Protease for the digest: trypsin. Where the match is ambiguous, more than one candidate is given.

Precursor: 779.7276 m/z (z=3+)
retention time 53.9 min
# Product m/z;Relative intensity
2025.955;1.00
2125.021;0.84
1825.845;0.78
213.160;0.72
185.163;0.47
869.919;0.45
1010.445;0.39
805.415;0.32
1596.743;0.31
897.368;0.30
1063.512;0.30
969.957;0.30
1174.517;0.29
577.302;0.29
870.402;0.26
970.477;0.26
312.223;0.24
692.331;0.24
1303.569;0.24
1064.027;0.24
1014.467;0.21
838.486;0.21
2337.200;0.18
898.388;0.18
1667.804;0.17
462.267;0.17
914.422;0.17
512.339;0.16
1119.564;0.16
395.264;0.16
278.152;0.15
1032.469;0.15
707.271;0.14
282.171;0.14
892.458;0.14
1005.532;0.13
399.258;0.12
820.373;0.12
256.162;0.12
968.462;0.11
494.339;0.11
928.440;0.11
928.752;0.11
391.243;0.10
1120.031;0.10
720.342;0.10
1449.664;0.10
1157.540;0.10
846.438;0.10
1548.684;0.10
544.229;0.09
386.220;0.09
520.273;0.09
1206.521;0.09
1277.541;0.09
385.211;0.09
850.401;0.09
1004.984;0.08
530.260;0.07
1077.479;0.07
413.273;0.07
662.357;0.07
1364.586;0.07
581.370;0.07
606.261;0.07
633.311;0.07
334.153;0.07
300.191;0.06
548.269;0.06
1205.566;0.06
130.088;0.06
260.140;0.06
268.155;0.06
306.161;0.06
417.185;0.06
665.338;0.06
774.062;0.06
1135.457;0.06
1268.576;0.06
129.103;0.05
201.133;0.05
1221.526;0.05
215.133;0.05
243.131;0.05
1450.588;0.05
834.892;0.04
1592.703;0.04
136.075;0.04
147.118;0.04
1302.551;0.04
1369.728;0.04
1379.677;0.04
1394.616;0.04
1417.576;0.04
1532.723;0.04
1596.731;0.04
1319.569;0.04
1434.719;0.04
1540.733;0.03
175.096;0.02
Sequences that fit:
#1 VLVSLSAAGRDEGNYLDDALMK [99%]
Theoretical neutral mass: 2336.1682 Da
Mass error: -3.1 ppm
Matched intensity: 48%
Backbone bonds with an ion: 15 of 21
Residues the ladder does not order: G9-D11, E12-N14, M21-K22
Peak labels: 129.103 [y1-H2O], 130.088 [y1-NH3], 136.075 [imm. Y], 185.163 [a2], 213.160 [b2], 278.152 [y2], 300.191 [int(LVS)], 312.223 [b3], 391.243 [y3], 399.258 [b4], 413.273 [int(LVSL)], 462.267 [y4], 494.339 [b5-H2O], 512.339 [b5], 577.302 [y5], 581.370 [b6-H2O], 692.331 [y6], 774.062 [precursor-NH3+++], 805.415 [y7], 869.919 [y16++], 968.462 [y8], 969.957 [y18++], 1004.984 [y19-NH3++], 1119.564 [y21++], 1268.576 [y11], 1369.728 [b14], 1596.731 [y14], 1825.845 [y17], 2025.955 [y19], 2125.021 [y20]